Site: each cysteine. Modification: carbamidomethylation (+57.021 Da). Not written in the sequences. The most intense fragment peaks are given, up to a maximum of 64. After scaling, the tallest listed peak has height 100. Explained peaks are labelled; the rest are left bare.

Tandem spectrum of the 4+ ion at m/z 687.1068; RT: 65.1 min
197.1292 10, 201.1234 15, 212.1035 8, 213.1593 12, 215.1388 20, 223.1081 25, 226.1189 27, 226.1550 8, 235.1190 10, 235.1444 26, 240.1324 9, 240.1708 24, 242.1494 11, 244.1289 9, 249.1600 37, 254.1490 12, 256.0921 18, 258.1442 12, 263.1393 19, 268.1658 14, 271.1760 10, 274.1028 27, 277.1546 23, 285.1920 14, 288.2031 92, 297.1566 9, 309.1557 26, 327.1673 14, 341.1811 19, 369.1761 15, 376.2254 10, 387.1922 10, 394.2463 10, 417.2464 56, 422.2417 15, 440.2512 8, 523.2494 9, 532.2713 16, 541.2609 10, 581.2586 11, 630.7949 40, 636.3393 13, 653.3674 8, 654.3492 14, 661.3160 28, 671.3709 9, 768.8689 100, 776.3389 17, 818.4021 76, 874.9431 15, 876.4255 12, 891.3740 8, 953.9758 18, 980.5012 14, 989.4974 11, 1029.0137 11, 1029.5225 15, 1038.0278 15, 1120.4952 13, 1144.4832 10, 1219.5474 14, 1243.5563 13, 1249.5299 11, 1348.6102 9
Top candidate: no peptide assigned

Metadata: The proteins were cleaved with trypsin. Method used for fragmentation: HCD.